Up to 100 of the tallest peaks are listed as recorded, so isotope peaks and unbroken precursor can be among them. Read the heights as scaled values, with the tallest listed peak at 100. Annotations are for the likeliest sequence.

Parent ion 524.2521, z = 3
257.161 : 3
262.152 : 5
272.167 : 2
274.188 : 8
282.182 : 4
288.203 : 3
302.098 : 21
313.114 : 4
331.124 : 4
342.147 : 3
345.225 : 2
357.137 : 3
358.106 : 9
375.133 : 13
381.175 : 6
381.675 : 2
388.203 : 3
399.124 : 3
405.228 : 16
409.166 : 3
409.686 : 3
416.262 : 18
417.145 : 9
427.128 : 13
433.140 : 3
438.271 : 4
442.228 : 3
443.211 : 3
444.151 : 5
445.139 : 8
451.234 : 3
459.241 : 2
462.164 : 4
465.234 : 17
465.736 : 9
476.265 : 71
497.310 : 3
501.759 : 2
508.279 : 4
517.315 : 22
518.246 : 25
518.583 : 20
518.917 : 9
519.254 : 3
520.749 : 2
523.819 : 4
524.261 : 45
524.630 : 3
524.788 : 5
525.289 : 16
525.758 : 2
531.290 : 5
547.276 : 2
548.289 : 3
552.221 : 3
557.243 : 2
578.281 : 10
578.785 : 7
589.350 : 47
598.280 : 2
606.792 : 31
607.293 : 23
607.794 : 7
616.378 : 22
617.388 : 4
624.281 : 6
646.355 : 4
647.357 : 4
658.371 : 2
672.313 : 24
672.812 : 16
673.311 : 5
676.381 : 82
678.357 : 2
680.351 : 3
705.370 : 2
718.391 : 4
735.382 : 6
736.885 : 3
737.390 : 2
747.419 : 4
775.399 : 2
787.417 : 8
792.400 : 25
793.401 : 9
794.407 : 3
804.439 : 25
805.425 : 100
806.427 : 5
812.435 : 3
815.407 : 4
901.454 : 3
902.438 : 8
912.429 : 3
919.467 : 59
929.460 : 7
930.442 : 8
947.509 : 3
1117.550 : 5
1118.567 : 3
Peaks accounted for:
mz,ion
288.203,y2
342.147,b3-NH3
381.175,b7-H2O++
381.675,b7-H2O++ iso1
409.686,b8-H2O++
416.262,y4
465.234,y9++
465.736,y9++ iso1
518.246,p-H2O+++
518.583,p-H2O+++ iso1
518.917,p-H2O+++ iso2
519.254,p-H2O+++ iso3
520.749,y10-H2O++
531.290,y5
578.281,y11++
578.785,y11++ iso1
598.280,y12-NH3++
606.792,y12++
607.293,y12++ iso1
607.794,y12++ iso2
624.281,b6-H2O
672.313,y13++
672.812,y13++ iso1
673.311,y13++ iso2
678.357,y6
735.382,y7
792.400,y8
793.401,y8 iso1
794.407,y8 iso2
912.429,y9-NH3
929.460,y9
Peptide matches:
#1 QVMGPEHGGFDGALR (firm)
Molecular formula: C67H103N21O21S
Monoisotopic mass: 1569.7358 Da
Intensity explained: 29%
Measured neutral mass: 1569.734 Da
Termini: one end was not made by the enzyme

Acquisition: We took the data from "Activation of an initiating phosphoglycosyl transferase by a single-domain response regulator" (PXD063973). Species sampled: Myxococcus xanthus DK 1622. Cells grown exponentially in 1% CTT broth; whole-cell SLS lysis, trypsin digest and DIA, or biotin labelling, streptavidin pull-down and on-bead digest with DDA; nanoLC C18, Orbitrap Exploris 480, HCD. Sample conditions: strain: DK1622 background; material: cells. Cleaved with trypsin. Instrument: Orbitrap Exploris 480; fragmentation: HCD.